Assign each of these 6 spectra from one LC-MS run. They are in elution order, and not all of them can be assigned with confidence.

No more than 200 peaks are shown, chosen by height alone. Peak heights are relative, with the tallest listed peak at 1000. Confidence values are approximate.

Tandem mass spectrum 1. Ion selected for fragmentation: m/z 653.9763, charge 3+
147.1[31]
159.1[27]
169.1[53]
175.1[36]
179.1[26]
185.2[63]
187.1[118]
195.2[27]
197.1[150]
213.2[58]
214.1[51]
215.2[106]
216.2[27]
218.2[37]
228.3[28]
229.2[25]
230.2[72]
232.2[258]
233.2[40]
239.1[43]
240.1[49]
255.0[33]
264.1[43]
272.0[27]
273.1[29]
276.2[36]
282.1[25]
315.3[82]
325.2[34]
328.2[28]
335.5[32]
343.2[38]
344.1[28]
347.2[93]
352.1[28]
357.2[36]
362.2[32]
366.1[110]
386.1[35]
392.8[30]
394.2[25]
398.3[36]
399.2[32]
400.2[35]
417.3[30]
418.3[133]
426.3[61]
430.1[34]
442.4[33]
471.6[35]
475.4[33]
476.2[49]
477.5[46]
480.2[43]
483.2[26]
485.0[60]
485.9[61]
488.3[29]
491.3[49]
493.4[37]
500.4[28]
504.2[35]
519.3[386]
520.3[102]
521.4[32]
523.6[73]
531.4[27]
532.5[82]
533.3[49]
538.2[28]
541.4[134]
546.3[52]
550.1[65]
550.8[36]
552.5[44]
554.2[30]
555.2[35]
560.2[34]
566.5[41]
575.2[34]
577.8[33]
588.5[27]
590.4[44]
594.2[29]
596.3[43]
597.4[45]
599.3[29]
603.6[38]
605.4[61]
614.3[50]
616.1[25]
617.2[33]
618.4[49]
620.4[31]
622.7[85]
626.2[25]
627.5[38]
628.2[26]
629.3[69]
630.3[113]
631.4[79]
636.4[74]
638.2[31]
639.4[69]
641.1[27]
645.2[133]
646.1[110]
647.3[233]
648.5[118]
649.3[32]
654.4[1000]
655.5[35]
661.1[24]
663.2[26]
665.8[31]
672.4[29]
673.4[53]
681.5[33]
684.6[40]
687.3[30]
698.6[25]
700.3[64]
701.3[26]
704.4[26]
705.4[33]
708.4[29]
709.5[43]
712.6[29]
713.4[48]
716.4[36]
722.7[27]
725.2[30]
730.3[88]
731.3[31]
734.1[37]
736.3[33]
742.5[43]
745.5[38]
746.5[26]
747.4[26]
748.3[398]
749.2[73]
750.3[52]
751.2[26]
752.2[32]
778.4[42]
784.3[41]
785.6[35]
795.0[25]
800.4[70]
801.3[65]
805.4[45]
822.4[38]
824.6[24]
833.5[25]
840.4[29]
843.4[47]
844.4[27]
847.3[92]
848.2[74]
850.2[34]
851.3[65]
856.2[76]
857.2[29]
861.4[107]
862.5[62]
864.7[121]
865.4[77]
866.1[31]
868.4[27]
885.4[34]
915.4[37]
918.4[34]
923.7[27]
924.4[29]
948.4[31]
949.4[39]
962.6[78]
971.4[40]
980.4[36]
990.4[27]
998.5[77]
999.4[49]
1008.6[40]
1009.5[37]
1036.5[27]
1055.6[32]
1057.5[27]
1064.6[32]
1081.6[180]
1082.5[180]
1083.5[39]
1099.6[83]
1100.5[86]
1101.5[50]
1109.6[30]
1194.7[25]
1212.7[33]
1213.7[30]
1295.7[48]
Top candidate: (ac)-ATQQQHDFTLTQTADGR (prob. 80%)
Explained peaks: 748.3 -> y7, 519.3 -> y5, 232.2 -> y2, 647.3 -> y6, 197.1 -> b2-H2O, 541.4 -> b9-H2O 2+, 418.3 -> y4, 864.7 -> y15-H2O 2+ or b15 2+, 187.1 -> a2, 648.5 -> y6 M+1, 630.3 -> y6-NH3, 861.4 -> y8, 215.2 -> b2 or y2-NH3, 520.3 -> y5 M+1, 347.2 -> y3, 1099.6 -> b9, 315.3 -> a3 or y6-H2O 2+, 962.6 -> y9, 998.5 -> b8, 749.2 -> y7 M+1, 629.3 -> y6-H2O, 851.3 -> b7, 862.5 -> y8 M+1, 426.3 -> b7 2+, 999.4 -> b8 M+1, 343.2 -> b3, 745.5 -> y13 2+, 175.1 -> y1, 400.2 -> y4-H2O, 325.2 -> b3-H2O, 681.5 -> y12 2+, 736.3 -> b6, 1212.7 -> b10, 1213.7 -> b10 M+1, 1109.6 -> y10, 599.3 -> b5, 833.5 -> b7-H2O

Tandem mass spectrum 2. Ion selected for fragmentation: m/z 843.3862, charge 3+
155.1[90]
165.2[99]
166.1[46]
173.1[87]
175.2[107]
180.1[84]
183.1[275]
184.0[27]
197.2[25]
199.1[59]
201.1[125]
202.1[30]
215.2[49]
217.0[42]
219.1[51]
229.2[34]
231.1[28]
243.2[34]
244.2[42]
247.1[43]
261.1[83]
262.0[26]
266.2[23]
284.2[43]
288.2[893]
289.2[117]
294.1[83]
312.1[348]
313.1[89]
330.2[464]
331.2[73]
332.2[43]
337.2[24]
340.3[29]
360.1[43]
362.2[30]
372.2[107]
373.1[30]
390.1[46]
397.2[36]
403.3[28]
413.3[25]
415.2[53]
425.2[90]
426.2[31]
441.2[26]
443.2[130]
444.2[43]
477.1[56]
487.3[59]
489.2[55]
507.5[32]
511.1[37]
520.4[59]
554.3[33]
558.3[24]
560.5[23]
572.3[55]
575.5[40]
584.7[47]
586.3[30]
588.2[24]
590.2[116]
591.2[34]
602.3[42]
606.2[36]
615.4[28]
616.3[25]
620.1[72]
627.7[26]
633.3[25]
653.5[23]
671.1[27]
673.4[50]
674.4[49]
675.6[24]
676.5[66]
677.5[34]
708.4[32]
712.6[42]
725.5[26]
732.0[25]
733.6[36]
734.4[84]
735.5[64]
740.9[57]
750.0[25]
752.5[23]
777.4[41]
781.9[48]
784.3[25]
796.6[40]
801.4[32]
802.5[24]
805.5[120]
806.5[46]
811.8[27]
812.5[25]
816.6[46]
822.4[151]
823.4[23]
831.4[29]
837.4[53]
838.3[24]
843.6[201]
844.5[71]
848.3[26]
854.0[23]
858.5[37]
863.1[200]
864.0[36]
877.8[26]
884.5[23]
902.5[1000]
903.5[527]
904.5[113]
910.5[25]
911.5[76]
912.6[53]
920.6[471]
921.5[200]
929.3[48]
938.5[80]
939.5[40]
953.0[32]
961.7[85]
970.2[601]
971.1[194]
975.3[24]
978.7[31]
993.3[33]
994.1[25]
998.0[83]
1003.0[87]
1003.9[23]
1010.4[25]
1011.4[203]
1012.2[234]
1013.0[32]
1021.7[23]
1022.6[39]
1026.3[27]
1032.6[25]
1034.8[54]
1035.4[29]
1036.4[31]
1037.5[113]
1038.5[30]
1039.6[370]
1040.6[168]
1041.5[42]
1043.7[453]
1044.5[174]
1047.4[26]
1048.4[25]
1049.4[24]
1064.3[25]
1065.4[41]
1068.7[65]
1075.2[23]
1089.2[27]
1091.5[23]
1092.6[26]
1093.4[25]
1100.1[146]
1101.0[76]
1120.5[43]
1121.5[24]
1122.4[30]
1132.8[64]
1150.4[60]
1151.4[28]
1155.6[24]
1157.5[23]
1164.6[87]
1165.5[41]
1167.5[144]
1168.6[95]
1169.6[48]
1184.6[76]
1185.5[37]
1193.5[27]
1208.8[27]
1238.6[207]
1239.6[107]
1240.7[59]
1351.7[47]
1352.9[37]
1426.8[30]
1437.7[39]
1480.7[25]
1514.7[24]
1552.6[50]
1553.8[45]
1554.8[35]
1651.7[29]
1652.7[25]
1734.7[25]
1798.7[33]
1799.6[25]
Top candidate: (ac)-ASEIM(ox)VDDEELAQHPATTEDIR (prob. 80%)
Explained peaks: 902.5 -> y8, 288.2 -> y2, 970.2 -> y17 2+, 903.5 -> y8 M+1, 920.6 -> y16 2+, 330.2 -> b3, 1043.7 -> y18 2+, 1039.6 -> y9, 312.1 -> b3-H2O, 183.1 -> b2-H2O, 1238.6 -> y11, 863.1 -> y15 2+, 1040.6 -> y9 M+1, 1100.1 -> y19 2+, 1167.5 -> y10, 443.2 -> b4, 201.1 -> b2, 805.5 -> y7 or y14 2+, 590.2 -> b5, 1239.6 -> y11 M+1, 175.2 -> y1, 1168.6 -> y10 M+1, 425.2 -> b4-H2O, 173.1 -> a2, 1164.6 -> y20 2+, 734.4 -> y6, 740.9 -> y13 2+, 572.3 -> b5-H2O, 1351.7 -> y12, 444.2 -> b4 M+1, 1352.9 -> y12 M+1, 591.2 -> b5 M+1, 426.2 -> b4-H2O M+1, 403.3 -> y3, 633.3 -> y5, 1480.7 -> y13, 884.5 -> y8-H2O

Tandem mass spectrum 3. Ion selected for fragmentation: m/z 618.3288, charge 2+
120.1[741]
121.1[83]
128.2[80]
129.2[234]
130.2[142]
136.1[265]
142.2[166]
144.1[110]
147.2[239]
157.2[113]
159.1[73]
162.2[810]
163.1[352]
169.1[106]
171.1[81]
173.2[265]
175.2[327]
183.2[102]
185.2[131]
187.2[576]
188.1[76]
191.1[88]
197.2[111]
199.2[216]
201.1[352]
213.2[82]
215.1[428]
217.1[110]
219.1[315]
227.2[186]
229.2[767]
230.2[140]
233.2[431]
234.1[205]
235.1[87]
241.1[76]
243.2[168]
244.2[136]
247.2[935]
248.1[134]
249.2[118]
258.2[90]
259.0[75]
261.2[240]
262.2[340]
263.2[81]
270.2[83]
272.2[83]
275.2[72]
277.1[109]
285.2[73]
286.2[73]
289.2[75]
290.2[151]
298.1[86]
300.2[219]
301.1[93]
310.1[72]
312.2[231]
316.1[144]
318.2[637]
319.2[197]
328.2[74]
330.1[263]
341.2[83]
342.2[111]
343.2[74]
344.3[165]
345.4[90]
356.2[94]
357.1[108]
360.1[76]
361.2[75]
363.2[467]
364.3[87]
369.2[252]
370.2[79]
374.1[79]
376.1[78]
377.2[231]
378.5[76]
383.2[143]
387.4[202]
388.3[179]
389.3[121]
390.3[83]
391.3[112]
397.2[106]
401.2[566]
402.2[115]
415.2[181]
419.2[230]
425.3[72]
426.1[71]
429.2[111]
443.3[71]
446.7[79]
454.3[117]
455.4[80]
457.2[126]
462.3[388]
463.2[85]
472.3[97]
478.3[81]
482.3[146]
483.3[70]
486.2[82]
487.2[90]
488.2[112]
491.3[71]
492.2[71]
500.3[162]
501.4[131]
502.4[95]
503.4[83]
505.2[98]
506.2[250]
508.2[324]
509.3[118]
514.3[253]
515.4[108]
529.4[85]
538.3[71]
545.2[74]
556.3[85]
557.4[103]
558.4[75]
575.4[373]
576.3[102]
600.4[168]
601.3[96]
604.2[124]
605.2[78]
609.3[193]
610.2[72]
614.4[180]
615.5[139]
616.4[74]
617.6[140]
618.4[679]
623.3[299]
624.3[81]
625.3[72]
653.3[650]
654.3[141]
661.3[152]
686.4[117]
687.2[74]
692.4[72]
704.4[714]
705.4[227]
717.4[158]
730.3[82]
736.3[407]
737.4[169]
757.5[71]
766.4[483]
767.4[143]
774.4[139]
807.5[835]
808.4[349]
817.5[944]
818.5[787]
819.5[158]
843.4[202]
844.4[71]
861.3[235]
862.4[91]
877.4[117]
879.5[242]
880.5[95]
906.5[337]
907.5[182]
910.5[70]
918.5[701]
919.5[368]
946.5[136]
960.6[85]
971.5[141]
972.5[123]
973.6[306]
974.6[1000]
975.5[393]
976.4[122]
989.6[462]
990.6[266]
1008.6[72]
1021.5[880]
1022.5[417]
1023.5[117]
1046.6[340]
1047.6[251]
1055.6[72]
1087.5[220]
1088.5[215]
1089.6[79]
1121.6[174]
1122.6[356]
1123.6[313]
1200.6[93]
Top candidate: (ac)-FGATLEIVTDK (prob. 80%)
Explained peaks: 974.6 -> b9, 817.5 -> y7, 247.2 -> b2, 162.2 -> a1, 229.2 -> b2-H2O, 120.1 -> immonium F, 704.4 -> y6, 918.5 -> y8, 318.2 -> b3, 401.2 -> b4-H2O, 363.2 -> y3, 989.6 -> y9, 975.5 -> b9 M+1, 462.3 -> y4, 575.4 -> y5, 919.5 -> y8 M+1, 1046.6 -> y10, 262.2 -> y2, 219.1 -> a2, 990.6 -> y9 M+1, 514.3 -> b5-H2O, 1047.6 -> y10 M+1, 147.2 -> y1, 129.2 -> y1-H2O, 419.2 -> b4, 705.4 -> y6 M+1, 300.2 -> b3-H2O, 661.3 -> b6, 290.2 -> a3, 774.4 -> b7, 686.4 -> y6-H2O, 402.2 -> b4-H2O M+1, 515.4 -> b5-H2O M+1, 557.4 -> y5-H2O, 576.3 -> y5 M+1, 364.3 -> y3 M+1, 463.2 -> y4 M+1, 1089.6 -> b10, 757.5 -> b7-NH3

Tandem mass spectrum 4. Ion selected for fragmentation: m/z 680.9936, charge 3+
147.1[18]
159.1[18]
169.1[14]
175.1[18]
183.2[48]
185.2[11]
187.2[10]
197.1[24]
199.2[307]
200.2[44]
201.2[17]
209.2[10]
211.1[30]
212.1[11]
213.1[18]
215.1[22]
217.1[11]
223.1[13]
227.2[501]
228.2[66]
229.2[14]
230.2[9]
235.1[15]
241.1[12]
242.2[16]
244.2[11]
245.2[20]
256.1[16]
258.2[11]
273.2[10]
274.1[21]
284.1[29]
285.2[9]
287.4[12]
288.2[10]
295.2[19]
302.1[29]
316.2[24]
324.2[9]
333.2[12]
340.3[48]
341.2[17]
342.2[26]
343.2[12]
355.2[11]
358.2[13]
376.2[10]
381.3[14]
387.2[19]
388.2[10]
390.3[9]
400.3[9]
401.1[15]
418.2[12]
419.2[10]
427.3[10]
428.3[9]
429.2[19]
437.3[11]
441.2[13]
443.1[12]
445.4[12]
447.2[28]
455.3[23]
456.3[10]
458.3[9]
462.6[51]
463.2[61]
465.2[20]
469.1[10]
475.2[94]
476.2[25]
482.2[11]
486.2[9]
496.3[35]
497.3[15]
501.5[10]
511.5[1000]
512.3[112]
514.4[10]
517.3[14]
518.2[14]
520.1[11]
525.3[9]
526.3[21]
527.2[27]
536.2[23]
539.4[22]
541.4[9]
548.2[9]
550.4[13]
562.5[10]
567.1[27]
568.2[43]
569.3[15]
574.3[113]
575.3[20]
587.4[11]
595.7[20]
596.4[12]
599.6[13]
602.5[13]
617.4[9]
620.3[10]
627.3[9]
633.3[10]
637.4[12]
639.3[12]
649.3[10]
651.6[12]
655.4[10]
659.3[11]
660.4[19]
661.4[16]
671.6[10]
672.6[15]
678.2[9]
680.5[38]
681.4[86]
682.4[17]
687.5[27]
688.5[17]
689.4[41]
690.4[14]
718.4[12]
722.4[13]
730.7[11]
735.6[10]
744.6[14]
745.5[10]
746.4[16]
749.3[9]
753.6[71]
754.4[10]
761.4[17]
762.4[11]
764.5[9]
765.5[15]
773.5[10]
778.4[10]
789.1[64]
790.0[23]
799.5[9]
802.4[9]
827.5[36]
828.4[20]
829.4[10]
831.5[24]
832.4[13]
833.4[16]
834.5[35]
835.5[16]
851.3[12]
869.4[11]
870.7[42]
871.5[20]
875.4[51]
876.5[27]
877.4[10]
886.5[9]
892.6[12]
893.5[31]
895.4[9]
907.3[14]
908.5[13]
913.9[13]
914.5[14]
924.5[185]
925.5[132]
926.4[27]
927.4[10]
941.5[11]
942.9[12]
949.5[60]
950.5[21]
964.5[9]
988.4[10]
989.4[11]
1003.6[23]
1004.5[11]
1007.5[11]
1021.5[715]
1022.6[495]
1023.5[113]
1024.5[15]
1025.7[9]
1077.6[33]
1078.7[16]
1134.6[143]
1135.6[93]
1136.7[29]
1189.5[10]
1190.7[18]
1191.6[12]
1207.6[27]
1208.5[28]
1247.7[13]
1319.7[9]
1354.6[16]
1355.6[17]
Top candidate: (ac)-DGSYAWEIKDFLVGQDR (prob. 85%)
PTMs: acetylation on the N-terminus | Formula: C92H133N23O30 | Precursor error: +0.0 ppm | Residues whose order the peaks leave open: D1-G2, W6-I8, G14-R17
Explained peaks: 574.3 -> y5, 475.2 -> y4, 753.6 -> y12 2+, 789.1 -> y13 2+, 949.5 -> y8, 870.7 -> y14 2+, 834.5 -> y7, 1077.6 -> y9, 284.1 -> b3-H2O, 302.1 -> b3, 447.2 -> b4-H2O, 1207.6 -> b10, 687.5 -> y6, 476.2 -> y4 M+1, 197.1 -> b2-H2O, 536.2 -> b5, 539.4 -> y9 2+, 215.1 -> b2, 950.5 -> y8 M+1, 274.1 -> a3, 575.3 -> y5 M+1, 1078.7 -> y9 M+1, 835.5 -> y7 M+1

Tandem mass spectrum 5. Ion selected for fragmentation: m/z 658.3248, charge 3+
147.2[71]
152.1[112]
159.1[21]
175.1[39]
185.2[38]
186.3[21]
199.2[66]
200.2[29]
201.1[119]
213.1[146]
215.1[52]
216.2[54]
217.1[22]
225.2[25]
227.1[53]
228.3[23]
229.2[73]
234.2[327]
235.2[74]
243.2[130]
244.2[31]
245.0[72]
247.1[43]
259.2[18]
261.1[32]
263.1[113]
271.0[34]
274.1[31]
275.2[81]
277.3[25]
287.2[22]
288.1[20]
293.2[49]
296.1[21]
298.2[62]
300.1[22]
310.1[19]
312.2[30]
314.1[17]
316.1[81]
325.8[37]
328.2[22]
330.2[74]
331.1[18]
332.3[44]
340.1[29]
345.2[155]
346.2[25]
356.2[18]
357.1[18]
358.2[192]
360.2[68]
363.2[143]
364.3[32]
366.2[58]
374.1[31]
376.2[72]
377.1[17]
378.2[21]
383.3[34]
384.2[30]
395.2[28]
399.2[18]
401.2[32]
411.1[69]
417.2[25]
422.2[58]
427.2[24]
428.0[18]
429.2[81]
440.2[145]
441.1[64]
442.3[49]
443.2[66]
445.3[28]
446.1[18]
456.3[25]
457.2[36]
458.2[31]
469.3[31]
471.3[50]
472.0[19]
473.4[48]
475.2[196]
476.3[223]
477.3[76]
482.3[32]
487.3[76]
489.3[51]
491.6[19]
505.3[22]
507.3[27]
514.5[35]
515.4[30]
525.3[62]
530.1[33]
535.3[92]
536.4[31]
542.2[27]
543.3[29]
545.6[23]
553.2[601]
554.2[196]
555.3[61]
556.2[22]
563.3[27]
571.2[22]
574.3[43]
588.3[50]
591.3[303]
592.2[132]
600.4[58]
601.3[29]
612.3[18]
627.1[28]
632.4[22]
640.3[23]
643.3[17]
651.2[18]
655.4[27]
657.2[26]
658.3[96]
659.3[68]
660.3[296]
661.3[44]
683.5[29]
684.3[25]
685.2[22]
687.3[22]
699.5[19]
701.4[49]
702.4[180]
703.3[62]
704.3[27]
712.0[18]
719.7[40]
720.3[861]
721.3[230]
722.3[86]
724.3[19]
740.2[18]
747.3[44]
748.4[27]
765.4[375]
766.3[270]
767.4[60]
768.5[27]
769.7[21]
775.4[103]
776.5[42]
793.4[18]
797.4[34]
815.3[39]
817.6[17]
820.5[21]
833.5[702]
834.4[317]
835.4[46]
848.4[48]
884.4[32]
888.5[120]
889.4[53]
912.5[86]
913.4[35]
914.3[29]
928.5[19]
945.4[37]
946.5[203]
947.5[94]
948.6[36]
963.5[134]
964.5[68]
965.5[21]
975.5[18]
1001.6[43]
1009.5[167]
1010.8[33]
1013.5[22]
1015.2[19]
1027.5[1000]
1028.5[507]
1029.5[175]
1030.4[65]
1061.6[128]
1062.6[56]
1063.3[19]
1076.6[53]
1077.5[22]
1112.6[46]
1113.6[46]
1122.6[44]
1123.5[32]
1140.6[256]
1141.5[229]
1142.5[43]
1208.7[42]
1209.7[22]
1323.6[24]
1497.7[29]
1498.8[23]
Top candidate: (ac)-HLM(ox)LPDFDLLEDIESK (prob. 85%)
PTMs: acetylation on the N-terminus and oxidation on M3 | Formula: C88H137N19O30S | Precursor error: +1.3 ppm | Residues whose order the peaks leave open: H1-L2
Explained peaks: 1027.5 -> b8, 720.3 -> y6, 833.5 -> y7, 553.2 -> b4, 1028.5 -> b8 M+1, 765.4 -> b6, 234.2 -> y2, 834.4 -> y7 M+1, 591.3 -> y5, 1140.6 -> b9, 721.3 -> y6 M+1, 1141.5 -> b9 M+1, 476.3 -> y4, 946.5 -> y8, 554.2 -> b4 M+1, 1009.5 -> b8-H2O, 345.2 -> y3-H2O, 440.2 -> b3, 363.2 -> y3, 592.2 -> y5 M+1, 1061.6 -> y9, 888.5 -> y15-H2O 2+, 152.1 -> a1, 947.5 -> y8 M+1, 535.3 -> b4-H2O, 912.5 -> b7, 275.2 -> b2-H2O, 477.3 -> y4 M+1, 147.2 -> y1, 422.2 -> b3-H2O, 1062.6 -> y9 M+1, 216.2 -> y2-H2O, 293.2 -> b2, 747.3 -> b6-H2O, 1208.7 -> y10, 913.4 -> b7 M+1, 364.3 -> y3 M+1, 536.4 -> b4-H2O M+1, 1497.7 -> b12, 748.4 -> b6-H2O M+1, 1323.6 -> y11, 1498.8 -> b12 M+1, 1209.7 -> y10 M+1, 632.4 -> b5-H2O

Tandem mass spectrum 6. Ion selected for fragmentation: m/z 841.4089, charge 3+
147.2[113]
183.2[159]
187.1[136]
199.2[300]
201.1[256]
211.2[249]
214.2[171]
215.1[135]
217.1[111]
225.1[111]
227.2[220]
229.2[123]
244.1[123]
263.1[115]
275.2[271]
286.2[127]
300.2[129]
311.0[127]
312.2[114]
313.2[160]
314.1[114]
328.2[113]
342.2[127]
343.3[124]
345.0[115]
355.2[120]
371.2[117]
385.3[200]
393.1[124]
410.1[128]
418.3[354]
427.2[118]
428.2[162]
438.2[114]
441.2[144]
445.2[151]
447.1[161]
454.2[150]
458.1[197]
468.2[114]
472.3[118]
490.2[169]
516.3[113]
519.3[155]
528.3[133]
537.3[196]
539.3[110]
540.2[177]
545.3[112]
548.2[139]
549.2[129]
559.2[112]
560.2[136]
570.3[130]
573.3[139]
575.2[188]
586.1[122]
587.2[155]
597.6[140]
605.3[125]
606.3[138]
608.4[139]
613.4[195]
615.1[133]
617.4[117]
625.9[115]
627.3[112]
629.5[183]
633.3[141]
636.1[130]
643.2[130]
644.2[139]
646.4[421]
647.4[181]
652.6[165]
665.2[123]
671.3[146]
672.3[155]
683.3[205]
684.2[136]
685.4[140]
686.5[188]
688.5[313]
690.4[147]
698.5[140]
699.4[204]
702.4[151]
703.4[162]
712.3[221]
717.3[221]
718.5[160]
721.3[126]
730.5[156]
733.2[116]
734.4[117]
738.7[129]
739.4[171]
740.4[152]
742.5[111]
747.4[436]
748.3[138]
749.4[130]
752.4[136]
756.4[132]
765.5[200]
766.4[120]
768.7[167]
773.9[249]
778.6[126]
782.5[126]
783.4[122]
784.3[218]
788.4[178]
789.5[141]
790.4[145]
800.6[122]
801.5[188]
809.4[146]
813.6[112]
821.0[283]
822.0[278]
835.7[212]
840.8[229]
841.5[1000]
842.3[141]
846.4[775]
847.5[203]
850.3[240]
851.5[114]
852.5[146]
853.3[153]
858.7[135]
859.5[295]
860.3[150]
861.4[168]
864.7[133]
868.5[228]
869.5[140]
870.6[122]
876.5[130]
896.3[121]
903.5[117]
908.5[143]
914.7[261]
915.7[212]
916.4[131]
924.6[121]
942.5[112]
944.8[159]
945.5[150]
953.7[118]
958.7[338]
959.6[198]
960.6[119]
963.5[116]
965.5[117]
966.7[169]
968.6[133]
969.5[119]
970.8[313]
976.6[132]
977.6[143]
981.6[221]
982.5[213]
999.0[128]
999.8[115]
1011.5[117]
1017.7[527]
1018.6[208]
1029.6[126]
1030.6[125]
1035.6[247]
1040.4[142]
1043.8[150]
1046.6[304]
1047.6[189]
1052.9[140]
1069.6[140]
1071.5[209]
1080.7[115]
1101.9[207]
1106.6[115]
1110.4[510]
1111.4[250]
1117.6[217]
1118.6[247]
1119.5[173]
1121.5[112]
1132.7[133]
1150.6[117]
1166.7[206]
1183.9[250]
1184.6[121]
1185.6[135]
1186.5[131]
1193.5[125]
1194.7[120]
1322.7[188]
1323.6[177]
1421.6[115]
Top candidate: (ac)-QAADM(ox)ILLDDNFASIVTGVEEGR (prob. 80%)
Explained peaks: 846.4 -> y8, 747.4 -> y7, 646.4 -> y6, 958.7 -> b18-H2O 2+, 688.5 -> b6, 1046.6 -> y10, 1117.6 -> y11, 847.5 -> y8 M+1, 959.6 -> y9, 1047.6 -> y10 M+1, 575.2 -> b5, 801.5 -> b7, 647.4 -> y6 M+1, 214.2 -> a2 or y2-H2O, 490.2 -> y4, 861.4 -> y16 2+, 428.2 -> b4, 703.4 -> b12 2+, 313.2 -> b3, 671.3 -> b6-NH3, 748.3 -> y7 M+1, 410.1 -> b4-H2O, 782.5 -> b14 2+, 960.6 -> y9 M+1, 472.3 -> y4-H2O, 1011.5 -> b9-H2O, 225.1 -> b2-NH3

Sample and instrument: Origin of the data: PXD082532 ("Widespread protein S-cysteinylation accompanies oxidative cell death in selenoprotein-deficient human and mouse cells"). Species listed for the study: Homo sapiens and Mus musculus. The study asks whether disrupting selenocysteine metabolism upstream of GPX4 drives oxidative cell death, measuring protein S-cysteinylation. PSTK-knockout human HT-1080 cells and Txnrd1-knockout mouse Pfa1 cells were treated with or without buthionine sulfoximine to deplete glutathione, in the presence of liproxstatin-1, and cysteinylated, NEM-capped and unmodified cysteines were quantified in the same run. Experimental condition: extract: in-gel tryptic digest. Cleavage enzyme: trypsin. MS/MS on Orbitrap Fusion Lumos, fragmentation by HCD. MS2 resolution: low (0.5 m/z tolerance).